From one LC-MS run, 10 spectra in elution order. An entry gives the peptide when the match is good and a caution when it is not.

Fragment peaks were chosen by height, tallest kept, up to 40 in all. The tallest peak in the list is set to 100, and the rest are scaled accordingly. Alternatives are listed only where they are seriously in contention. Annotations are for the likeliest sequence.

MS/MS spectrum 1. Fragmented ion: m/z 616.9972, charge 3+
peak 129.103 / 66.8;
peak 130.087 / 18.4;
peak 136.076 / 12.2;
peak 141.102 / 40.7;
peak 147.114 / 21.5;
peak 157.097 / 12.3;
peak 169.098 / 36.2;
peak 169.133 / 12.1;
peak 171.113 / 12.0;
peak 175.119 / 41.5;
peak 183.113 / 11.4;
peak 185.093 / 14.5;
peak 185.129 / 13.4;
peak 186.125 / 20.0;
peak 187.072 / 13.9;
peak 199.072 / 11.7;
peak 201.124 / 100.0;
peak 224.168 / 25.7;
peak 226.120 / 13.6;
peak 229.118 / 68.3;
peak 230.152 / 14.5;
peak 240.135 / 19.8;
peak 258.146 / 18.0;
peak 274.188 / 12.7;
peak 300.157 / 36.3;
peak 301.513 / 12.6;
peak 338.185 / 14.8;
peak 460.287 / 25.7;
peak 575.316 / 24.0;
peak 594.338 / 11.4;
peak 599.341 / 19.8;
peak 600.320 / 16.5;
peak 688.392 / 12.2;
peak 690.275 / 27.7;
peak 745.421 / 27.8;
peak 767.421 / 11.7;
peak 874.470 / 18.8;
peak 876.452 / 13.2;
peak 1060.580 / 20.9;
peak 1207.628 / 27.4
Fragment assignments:
147.114 y1 +K
460.287 y3 +K(+57.02)Q
575.316 y4 +D
688.392 y5 +I
745.421 y6 +G
874.470 y7 +E
1060.580 y9 +SV
1207.628 y10 +F
767.421 y13^2 +PTK
229.118 b2 +VE
876.452 b8
129.103 y1-18
130.087 y1-17
258.146 y2-17
201.124 a2
157.097 int(SP-28)
171.113 int(GI)
185.093 int(SP)
187.072 int(EG)
230.152 int(TK)
300.157 int(EGI)
Likeliest peptide: VESPTKFSVEGIDK(+57.02)QK - 75%
Neutral mass: 1847.970 Da

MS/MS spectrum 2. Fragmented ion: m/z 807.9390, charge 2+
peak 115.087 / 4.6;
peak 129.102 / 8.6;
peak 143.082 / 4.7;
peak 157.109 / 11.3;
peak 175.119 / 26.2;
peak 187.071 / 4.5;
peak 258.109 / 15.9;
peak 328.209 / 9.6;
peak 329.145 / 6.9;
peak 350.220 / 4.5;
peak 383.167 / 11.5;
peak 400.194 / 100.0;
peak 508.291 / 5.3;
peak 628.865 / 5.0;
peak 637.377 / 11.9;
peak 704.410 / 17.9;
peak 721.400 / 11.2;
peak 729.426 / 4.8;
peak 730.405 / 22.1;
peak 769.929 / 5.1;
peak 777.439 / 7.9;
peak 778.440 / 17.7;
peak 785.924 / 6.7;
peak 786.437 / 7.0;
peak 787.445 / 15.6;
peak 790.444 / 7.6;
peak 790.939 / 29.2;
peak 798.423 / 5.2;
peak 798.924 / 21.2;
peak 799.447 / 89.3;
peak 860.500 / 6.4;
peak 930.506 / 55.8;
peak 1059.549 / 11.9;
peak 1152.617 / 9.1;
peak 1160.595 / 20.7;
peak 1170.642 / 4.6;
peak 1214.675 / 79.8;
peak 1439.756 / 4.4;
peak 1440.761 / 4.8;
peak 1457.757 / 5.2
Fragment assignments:
175.119 y1 +R
1214.675 y12
1457.757 y14 +QD
400.194 b3 +RQD
1439.756 b14
157.109 y1-18
383.167 b3-17
798.423 parent-18^2
798.924 parent-17^2
1440.761 b14 13C
Likeliest peptide: RQDPTVGITALGTER as its M+1 isotope - 85%
Chemical formula: C67H116N22O24
Monoisotopic mass: 1612.8533 Da
Explained intensity: 38%
Neutral mass: 1613.863 Da (M+1 peak)

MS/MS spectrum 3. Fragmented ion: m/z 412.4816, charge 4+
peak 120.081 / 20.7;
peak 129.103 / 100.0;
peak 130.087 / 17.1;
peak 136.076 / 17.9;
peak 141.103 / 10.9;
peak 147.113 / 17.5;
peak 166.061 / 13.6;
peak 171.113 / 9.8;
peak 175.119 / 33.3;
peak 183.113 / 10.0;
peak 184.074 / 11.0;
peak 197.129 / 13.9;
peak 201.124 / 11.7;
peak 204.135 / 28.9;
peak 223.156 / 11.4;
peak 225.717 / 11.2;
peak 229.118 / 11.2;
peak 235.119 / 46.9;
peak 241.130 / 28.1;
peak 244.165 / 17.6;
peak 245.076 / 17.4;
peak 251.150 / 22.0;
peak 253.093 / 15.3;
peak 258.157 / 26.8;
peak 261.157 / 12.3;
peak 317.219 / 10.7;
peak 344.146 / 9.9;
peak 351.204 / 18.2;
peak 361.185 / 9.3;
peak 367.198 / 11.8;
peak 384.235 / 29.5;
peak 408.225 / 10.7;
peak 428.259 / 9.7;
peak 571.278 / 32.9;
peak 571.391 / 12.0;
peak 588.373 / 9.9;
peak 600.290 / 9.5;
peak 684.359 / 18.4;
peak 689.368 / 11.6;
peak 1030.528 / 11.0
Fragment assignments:
147.113 y1 +K
204.135 y2 +G
351.204 y3 +F
1030.528 y8
689.368 y11^2 +PHL
171.113 b2 +IG
129.103 y1-18
130.087 y1-17
408.225 parent-17^4
120.081 immonium F
Likeliest peptide: IGVPHLHDEK(+57.02)IFGK - 20%; or IGVPHLH(+57.02)DEKIFGK - 10%
The site of the modification is ambiguous.
Neutral mass: 1645.897 Da

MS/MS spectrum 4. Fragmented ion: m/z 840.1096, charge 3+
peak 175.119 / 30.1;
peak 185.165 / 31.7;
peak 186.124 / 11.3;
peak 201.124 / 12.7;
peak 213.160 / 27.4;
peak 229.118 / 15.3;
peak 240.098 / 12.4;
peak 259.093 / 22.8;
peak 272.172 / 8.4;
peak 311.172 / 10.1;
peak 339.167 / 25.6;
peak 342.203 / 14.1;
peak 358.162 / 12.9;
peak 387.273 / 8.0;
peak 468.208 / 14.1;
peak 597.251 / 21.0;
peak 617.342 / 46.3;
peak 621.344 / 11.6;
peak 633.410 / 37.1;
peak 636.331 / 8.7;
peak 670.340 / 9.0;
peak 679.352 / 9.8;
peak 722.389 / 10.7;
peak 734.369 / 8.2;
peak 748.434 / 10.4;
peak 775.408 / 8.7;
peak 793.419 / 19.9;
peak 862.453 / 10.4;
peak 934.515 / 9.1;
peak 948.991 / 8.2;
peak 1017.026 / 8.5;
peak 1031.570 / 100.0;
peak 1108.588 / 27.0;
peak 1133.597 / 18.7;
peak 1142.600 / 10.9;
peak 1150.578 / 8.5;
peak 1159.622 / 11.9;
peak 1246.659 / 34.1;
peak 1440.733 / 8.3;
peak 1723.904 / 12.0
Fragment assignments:
175.119 y1 +R
387.273 y3 +VI
633.410 y5 +FV
748.434 y6 +D
934.515 y7 +W
1031.570 y8 +P
1159.622 y9 +Q
1246.659 y10 +S
1440.733 y12 +GH
1723.904 y15 +PSV
862.453 y15^2
1017.026 y18^2 +HTA
213.160 b2 +VL
342.203 b3 +E
621.344 b6 +AAH
311.172 b6^2
722.389 b7 +T
793.419 b8 +A
1133.597 b12
679.352 b14^2 +HS
1142.600 y9-17
775.408 b8-18
670.340 b14-18^2
734.369 b15-18^2
185.165 a2
Likeliest peptide: VLEAAHTAPSVGHSQPWDFVVIR as its M+2 isotope - 99%
Chemical formula: C115H174N32O32
Monoisotopic mass: 2515.2972 Da
Explained intensity: 65%
From protein: Nicotinate-nucleotide--dimethylbenzimidazole phosphoribosyltransferase (cobT, A0ABY6I4E2)
Residues: 756-778
Neutral mass: 2517.307 Da (M+2 peak)

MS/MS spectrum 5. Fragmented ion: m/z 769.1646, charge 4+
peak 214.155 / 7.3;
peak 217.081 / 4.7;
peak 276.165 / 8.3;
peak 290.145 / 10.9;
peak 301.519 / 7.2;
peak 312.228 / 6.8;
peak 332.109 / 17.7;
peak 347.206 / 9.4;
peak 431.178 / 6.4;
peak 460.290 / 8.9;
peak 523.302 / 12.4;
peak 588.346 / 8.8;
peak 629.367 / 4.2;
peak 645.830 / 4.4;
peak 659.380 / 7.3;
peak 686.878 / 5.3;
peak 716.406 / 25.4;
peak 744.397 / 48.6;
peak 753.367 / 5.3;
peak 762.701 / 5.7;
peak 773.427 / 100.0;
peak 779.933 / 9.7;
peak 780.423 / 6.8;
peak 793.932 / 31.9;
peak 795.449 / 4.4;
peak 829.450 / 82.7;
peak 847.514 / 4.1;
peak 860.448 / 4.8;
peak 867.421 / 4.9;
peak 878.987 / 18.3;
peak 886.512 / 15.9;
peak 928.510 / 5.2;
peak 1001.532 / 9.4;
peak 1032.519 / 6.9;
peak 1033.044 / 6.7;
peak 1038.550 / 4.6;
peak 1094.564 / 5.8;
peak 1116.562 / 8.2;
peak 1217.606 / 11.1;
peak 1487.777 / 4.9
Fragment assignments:
276.165 y2 +TR
347.206 y3 +A
460.290 y4 +L
588.346 y5 +Q
659.380 y6 +A
716.406 y7 +G
773.427 y8 +G
886.512 y9 +I
1001.532 y10 +D
1116.562 y11 +D
1217.606 y12 +T
312.228 b3 +VVL
847.514 b7
629.367 b11^2
686.878 b12^2 +D
1487.777 b13 +D
744.397 b13^2
793.932 b14^2 +V
829.450 b15^2 +A
878.987 b16^2 +V
928.510 b17^2 +V
217.081 int(TD)
332.109 int(TDD)
431.178 int(VTDD)
Likeliest peptide: VVLLHERPEAIDDVAVVTDDIGGAQLATR as its M+1 isotope - 99%
Chemical formula: C133H222N38O45
Monoisotopic mass: 3071.6251 Da
Explained intensity: 81%
Neutral mass: 3072.629 Da (M+1 peak)

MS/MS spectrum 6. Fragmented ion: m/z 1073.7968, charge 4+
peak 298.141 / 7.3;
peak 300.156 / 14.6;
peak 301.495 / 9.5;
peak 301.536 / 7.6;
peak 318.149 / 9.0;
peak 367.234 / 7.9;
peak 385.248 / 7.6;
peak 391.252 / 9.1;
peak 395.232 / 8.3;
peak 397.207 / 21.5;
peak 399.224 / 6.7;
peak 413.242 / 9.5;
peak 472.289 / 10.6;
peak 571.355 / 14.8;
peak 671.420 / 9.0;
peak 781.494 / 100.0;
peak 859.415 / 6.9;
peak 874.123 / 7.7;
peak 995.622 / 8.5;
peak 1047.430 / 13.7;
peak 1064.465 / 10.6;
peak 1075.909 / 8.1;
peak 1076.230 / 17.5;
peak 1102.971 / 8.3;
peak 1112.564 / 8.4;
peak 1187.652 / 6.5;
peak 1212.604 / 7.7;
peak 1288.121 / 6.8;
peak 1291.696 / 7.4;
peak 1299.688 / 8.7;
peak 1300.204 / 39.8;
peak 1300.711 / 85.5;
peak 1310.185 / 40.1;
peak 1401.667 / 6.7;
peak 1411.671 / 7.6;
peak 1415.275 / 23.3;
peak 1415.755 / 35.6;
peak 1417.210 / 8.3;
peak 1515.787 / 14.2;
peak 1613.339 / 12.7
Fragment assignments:
472.289 y4
571.355 y5 +V
781.494 y7 +PL
391.252 y7^2
995.622 y9 +TL
1310.185 y23^2
1415.275 y25^2 +PI
1613.339 y29^2
1075.909 y29^3
1064.465 b9
1047.430 b9-17
298.141 int(AEP)
300.156 int(VAE)
397.207 int(PVAE)
Likeliest peptide: VLDNTDDYQPVAEPIPVAHSLRDEQTETC(+57.02)TLPLVVTPR as its M+3 isotope - 60%
Neutral mass: 4291.158 Da (M+3 peak)

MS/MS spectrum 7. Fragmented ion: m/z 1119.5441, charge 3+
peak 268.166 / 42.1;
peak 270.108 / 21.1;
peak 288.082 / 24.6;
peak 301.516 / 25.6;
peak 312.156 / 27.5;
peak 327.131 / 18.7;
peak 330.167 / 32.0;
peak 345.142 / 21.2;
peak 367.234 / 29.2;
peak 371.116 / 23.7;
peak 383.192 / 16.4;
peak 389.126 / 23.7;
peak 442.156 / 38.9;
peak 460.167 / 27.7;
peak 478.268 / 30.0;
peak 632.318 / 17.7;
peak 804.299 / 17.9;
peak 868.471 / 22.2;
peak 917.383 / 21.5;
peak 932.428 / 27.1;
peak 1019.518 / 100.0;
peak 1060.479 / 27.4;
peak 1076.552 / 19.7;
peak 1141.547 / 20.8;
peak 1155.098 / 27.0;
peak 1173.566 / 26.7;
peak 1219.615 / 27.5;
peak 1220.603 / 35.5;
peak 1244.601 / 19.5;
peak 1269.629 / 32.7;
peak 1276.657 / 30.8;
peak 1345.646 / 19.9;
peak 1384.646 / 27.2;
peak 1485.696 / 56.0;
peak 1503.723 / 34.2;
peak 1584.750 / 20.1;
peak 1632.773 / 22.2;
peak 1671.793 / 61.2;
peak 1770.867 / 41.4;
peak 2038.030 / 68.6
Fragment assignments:
478.268 y4
868.471 y7 +ARY
1141.547 y10 +SGE
1269.629 y11 +Q
1384.646 y12 +D
1671.793 y15 +SVT
2038.030 y19
1019.518 y19^2
1155.098 y22^2 +ASL
1219.615 y23^2 +E
288.082 b3 +DGD
389.126 b4 +T
460.167 b5 +A
804.299 b8 +SEQ
917.383 b9 +L
1485.696 b15
1584.750 b16 +V
1770.867 b18 +VS
371.116 b4-18
442.156 b5-18
268.166 int(PAV)
327.131 int(SEQ-18)
345.142 int(SEQ)
367.234 int(PAVV)
Likeliest peptide: DGDTASEQLEASLPAVVSVTDQSGEARYPSFK as its M+2 isotope - 99%
Chemical formula: C143H224N38O55
Monoisotopic mass: 3353.5899 Da
Explained intensity: 67%
From protein: Electron transfer flavoprotein subunit beta (OGH68_04230, A0ABY6I383)
Residues: 161-192
Neutral mass: 3355.610 Da (M+2 peak)

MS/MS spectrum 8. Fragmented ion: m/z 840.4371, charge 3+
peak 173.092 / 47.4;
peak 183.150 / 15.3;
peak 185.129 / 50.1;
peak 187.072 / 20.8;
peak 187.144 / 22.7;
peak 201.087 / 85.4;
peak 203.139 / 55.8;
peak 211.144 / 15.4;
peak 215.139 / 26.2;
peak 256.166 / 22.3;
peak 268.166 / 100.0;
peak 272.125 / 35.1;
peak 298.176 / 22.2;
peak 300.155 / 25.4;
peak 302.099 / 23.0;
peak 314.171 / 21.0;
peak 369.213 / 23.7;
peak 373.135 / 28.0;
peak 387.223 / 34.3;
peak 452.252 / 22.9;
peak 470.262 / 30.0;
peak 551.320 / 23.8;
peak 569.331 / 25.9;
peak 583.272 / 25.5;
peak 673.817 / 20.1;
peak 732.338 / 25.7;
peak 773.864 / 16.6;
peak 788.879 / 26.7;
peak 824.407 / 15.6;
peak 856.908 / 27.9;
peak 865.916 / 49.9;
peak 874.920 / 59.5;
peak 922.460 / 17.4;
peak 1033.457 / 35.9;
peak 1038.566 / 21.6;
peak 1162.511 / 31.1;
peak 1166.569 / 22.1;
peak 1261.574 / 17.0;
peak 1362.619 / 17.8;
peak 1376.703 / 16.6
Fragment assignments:
203.139 y2 +AL
173.092 b2 +AT
387.223 b4 +LT
1166.569 b11
1376.703 b13 +PI
874.920 b17^2
185.129 y2-18
256.166 y3-18
268.166 b3-18
369.213 b4-18
470.262 b5-18
569.331 b6-18
865.916 b17-18^2
922.460 b18-18^2
272.125 int(AEA)
300.155 int(IAD)
302.099 int(DAD)
314.171 int(LAE)
373.135 int(ADAD)
583.272 int(PIADAD)
Likeliest peptide: ATLTTVEPHSEPIADADLAEALAAL - 90%
Chemical formula: C110H179N27O40
Monoisotopic mass: 2518.2803 Da
Explained intensity: 58%
Neutral mass: 2518.289 Da

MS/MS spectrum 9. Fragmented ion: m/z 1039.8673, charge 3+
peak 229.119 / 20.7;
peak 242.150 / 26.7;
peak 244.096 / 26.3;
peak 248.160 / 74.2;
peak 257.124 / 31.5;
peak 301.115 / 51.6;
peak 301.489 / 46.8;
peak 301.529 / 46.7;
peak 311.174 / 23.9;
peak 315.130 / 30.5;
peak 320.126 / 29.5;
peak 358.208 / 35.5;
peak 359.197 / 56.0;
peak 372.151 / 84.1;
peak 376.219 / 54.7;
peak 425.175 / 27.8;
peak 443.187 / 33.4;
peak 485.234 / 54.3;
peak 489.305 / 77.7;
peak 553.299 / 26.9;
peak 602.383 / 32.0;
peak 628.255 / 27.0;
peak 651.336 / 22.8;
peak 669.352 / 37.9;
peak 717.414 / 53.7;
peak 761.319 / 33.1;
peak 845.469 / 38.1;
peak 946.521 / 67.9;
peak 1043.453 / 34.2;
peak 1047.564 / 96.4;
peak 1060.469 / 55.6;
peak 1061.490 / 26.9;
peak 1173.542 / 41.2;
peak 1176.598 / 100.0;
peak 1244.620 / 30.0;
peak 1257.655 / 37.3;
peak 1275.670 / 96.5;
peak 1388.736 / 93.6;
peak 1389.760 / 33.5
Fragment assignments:
248.160 y2 +TK
376.219 y3 +Q
489.305 y4 +L
602.383 y5 +L
717.414 y6 +D
845.469 y7 +Q
946.521 y8 +T
1047.564 y9 +T
1176.598 y10 +E
1275.670 y11 +V
1388.736 y12 +L
320.126 b3 +DGF
761.319 b7
1060.469 b10 +EGL
1173.542 b11 +I
358.208 y3-18
359.197 y3-17
1257.655 y11-18
1043.453 b10-17
229.119 int(VE)
242.150 int(LQ)
257.124 int(QQ)
301.115 int(GGAD)
315.130 int(NAE)
372.151 int(NAEG)
443.187 int(QNAE)
Likeliest peptide: DGFQQNAEGLIAGGADALLVETTQDLLQTK as its M+1 isotope - 99%
Chemical formula: C134H218N36O49
Monoisotopic mass: 3115.5673 Da
Explained intensity: 76%
From protein: Methionine synthase (metH, A0ABY6I2M6)
Residues: 152-181
Neutral mass: 3116.580 Da (M+1 peak)

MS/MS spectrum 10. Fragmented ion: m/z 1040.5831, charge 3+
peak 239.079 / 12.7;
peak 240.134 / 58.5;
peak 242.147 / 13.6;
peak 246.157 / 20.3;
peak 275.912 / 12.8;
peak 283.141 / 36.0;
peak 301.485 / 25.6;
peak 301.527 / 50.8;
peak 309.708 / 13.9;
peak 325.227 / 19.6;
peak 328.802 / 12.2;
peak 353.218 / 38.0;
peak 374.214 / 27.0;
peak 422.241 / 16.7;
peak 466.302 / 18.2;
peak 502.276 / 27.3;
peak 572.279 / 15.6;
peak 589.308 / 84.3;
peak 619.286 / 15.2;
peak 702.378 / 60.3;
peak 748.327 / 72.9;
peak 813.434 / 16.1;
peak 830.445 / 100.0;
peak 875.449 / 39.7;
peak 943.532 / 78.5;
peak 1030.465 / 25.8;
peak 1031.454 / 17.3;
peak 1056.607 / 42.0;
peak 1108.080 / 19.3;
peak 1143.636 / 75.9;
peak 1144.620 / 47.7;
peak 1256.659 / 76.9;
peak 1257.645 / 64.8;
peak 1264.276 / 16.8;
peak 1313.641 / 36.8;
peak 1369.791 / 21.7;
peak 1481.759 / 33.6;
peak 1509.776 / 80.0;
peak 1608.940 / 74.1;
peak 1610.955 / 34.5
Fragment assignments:
246.157 y2 +AR
374.214 y3 +Q
502.276 y4 +Q
589.308 y5 +S
702.378 y6 +I
830.445 y7 +Q
943.532 y8 +L
1056.607 y9 +L
1143.636 y10 +S
1369.791 y12 +LL
1608.940 y15 +PAA
619.286 b5
748.327 b6 +E
1030.465 b9 +PGQ
572.279 b10^2 +L
1313.641 b12 +LG
1509.776 b14 +PV
1144.620 b22^2
813.434 y7-17
240.134 int(PAA)
283.141 int(PGQ)
353.218 int(PAAL)
466.302 int(PAALL)
Likeliest peptide: RMTTEEPGQLLGPVPAALLSLLQISQQAR as its M+2 isotope - 99%
Chemical formula: C136H233N39O42S
Monoisotopic mass: 3116.7016 Da
Explained intensity: 69%
Neutral mass: 3118.727 Da (M+2 peak)

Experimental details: Species of origin: Streptomyces peucetius subsp. caesius. The protease here was trypsin. Run on Q Exactive HF, fragmented with HCD.